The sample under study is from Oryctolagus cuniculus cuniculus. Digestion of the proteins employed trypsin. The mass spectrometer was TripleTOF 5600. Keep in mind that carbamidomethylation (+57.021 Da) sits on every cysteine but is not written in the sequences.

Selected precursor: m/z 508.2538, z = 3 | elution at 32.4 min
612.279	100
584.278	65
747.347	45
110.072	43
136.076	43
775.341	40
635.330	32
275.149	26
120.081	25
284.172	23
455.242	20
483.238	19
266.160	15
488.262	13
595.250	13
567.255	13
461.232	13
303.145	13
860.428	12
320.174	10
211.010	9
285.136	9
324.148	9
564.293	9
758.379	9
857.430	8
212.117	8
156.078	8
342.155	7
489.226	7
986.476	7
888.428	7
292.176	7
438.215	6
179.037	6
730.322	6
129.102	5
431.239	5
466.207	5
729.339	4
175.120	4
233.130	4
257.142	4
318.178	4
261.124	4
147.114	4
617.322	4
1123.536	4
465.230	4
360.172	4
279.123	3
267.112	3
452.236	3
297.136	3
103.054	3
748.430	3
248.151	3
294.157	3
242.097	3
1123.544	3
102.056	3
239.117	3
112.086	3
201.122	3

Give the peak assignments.
612.279 b4
747.347 a5
110.072 immonium H
136.076 immonium Y
775.341 b5
635.330 y5
120.081 immonium F
284.172 y2
455.242 a3
483.238 b3
266.160 y2-H2O
488.262 y4
595.250 b4-NH3
303.145 b2-NH3
860.428 a6
320.174 b2
285.136 int. FH
342.155 int. GFH
489.226 int. FGFH
888.428 b6
292.176 a2
129.102 y1-H2O
431.239 y3
466.207 b3-NH3
257.142 int. FH-CO
147.114 y1
465.230 b3-H2O
102.056 immonium E
112.086 immonium R-NH3

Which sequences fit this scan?
RYYEYIFGFHK - firm

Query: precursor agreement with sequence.
Calculation gives m/z 508.2541, hence an error of -0.6 ppm.